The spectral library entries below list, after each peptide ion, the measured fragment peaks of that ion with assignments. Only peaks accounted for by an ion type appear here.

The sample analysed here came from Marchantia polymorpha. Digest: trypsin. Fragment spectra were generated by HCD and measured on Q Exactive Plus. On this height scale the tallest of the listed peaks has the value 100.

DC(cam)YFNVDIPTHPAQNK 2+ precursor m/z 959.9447
110.0711	7	H immonium
120.0805	5	F immonium
129.1020	9	y1-H2O
136.0753	30	Y immonium
147.1124	5	y1
235.1179	8	HP internal
248.0688	4	a2
261.1548	8	y2
262.1179	7	FN internal
276.0639	58	b2
297.1529	4	PAQ internal
324.0997	5	C(cam)Y internal
425.1798	8	YFN internal
439.1268	43	b3
471.1665	5	C(cam)YF internal
476.2113	5	FNVD internal
540.2776	5	y5-NH3
557.3024	71	y5
558.2008	5	a4
586.1967	15	b4
632.3130	5	PTHPAQ internal
683.2080	6	b5-NH3
694.3594	7	y6
700.2327	7	b5
782.2795	9	b6-NH3
799.3069	24	b6
874.4443	6	y8-H2O
875.4329	6	y8-NH3
892.4604	100	y8
914.3245	7	b7
951.4185	22	prec-NH3++
1005.5438	24	y9
1120.5693	48	y10
1219.6395	17	y11
1362.5725	6	b11
Certainty: 0.99

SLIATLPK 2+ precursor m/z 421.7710
129.1021	4	y1-H2O
147.1126	3	y1
157.1330	4	IA-CO internal
173.0923	1	AT internal
173.1279	100	a2
185.1279	4	IA internal
199.1799	4	LI-CO internal
201.1226	27	b2
226.1541	7	y2-H2O
227.1747	2	LI internal
244.1647	53	y2
268.1645	8	IAT-H2O internal
286.1753	9	IAT internal
312.7066	1	y6-H2O++
314.2071	2	b3
321.7114	2	y6++
357.2484	5	y3
399.2596	1	LIAT internal
458.2972	8	y4
511.3214	2	y5-H2O
529.3333	30	y5
624.4056	1	y6-H2O
642.4163	42	y6
Certainty: 0.90
Close rivals: SIIATLPK - 0.05